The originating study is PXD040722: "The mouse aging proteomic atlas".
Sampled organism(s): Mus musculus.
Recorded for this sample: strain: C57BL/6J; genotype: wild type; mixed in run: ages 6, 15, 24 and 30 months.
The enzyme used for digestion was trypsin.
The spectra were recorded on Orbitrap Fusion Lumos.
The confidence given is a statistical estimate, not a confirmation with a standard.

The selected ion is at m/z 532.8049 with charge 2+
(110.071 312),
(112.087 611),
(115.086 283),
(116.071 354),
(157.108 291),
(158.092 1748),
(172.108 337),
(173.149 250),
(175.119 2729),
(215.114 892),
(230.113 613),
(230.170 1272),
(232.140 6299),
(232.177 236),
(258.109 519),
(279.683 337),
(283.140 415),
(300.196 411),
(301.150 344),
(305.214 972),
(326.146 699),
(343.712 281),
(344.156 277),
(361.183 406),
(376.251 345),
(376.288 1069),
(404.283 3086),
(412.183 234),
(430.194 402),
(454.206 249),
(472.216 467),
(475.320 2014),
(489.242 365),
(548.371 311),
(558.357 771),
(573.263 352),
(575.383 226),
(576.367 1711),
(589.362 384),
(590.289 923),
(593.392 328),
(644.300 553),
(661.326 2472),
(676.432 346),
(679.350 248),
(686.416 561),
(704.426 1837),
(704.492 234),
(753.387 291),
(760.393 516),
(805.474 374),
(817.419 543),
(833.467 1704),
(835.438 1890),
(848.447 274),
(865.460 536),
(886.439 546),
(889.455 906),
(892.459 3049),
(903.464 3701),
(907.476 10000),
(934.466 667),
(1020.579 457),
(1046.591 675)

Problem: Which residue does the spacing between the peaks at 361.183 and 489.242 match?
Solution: Gap of 128.059 observed, consistent with residue mass 128.059 for glutamine (Q).

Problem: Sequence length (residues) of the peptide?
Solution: 7 residues.

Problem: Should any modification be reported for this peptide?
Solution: Yes, list a TMTpro tag on the N-terminus.

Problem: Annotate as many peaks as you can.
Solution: 175.119 -> y1+ +R, 232.140 -> y2+ +G, 361.183 -> y3+ +E, 489.242 -> y4+ +Q, 590.289 -> y5+ +T, 661.326 -> y6+ +A, 404.283 -> b1+ +(+304.21)-V, 475.320 -> b2+ +A, 576.367 -> b3+ +T, 704.426 -> b4+ +Q, 833.467 -> b5+ +E, 157.108 -> y1-H2O+, 158.092 -> y1-NH3+, 215.114 -> y2-NH3+, 344.156 -> y3-NH3+, 472.216 -> y4-NH3+, 573.263 -> y5-NH3+, 644.300 -> y6-NH3+, 558.357 -> b3-H2O+, 686.416 -> b4-H2O+, 376.288 -> a1+, 548.371 -> a3+, 676.432 -> a4+, 805.474 -> a5+, 230.113 -> internal TQ, 258.109 -> internal QE, 283.140 -> internal ATQ-H2O, 301.150 -> internal ATQ, 430.194 -> internal ATQE, 112.087 -> immonium R-NH3, 305.214 -> tag ion

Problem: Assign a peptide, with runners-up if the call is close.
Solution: (+304.21)-VATQEGR
Est. probability: 99%
Also possible: none close